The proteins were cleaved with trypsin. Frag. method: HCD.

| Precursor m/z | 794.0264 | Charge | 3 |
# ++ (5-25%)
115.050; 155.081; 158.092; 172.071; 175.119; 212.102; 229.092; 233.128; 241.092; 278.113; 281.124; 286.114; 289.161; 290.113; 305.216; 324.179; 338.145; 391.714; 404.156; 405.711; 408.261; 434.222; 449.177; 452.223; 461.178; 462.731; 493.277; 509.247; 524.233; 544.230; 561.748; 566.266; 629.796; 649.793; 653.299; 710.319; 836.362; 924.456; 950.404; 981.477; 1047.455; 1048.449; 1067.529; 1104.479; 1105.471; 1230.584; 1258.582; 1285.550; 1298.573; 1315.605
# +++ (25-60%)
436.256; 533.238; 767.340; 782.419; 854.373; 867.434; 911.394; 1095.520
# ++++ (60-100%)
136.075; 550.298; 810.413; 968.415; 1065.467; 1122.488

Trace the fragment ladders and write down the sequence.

The precursor at m/z 794.0264, charge 3+, has a neutral mass of 2379.057 Da.

Series: y; read from: C-terminus; start: water plus a proton (19.018):
y1 175.119: +156.101 = R
y 289.161: +114.042 = possibly N, or G + G
y 452.223: +163.062 = Y
y 509.247: +57.024 = G
y 566.266: +57.019 = G
y 653.299: +87.033 = S
y 710.319: +57.020 = G
y 767.340: +57.021 = G
y 854.373: +87.033 = S
y 911.394: +57.021 = G
y 968.415: +57.021 = G
y 1065.467: +97.052 = P
y 1122.488: +57.021 = G
y 1285.550: +163.062 = Y
How far from the last y ion to MH+? 1094.51 = a stretch of undetermined residues

The b series is read from the N-terminus and starts from a proton (1.007):
b1 436.256: +435.249 = M with the terminal +304.21
b2 493.277: +57.021 = G
b3 550.298: +57.021 = G
b5 810.413: +260.115 = tentatively L/I + M(+15.99), or P + Y, order unknown
b6 867.434: +57.021 = G
b7 924.456: +57.022 = G
b8 981.477: +57.021 = G
b9 1095.520: +114.043 = N
b10 1258.582: +163.062 = Y
b11 1315.605: +57.023 = G

These singly charged ions give only part of the sequence: [TMTpro]-MGG[260.115]GGGNYGPGGSGGSGGY[114.042]R.

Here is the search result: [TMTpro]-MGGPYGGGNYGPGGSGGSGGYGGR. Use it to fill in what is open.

260.115 = PY (calculated 260.116)
114.042 = GG (calculated 114.043)
Its calculated mass is 2379.062 Da, and the precursor gives 2379.057.

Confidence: 0.99
Fragment annotation: 115.050 is int(GG); 136.075 is Y immonium; 155.081 is int(GP); 158.092 is y1-17; 172.071 is int(GN); 175.119 is y1; 212.102 is int(GGP); 229.092 is int(GGN); 278.113 is int(NY); 286.114 is int(GGGN); 289.161 is y3; 305.216 is tag ion; 408.261 is a1; 436.256 is b1; 452.223 is y4; 493.277 is b2; 509.247 is y5; 524.233 is y13-18^2+; 533.238 is y13^2+; 550.298 is b3; 561.748 is y14^2+; 566.266 is y6; 653.299 is y7; 710.319 is y8; 767.340 is y9; 782.419 is a5; 810.413 is b5; 836.362 is y10-18; 854.373 is y10; 867.434 is b6; 911.394 is y11; 924.456 is b7; 950.404 is y12-18; 968.415 is y12; 981.477 is b8; 1047.455 is y13-18; 1048.449 is y13-17; 1065.467 is y13; 1067.529 is a9; 1095.520 is b9; 1104.479 is y14-18; 1105.471 is y14-17; 1122.488 is y14; 1230.584 is a10; 1258.582 is b10; 1285.550 is y15; 1298.573 is b11-17; 1315.605 is b11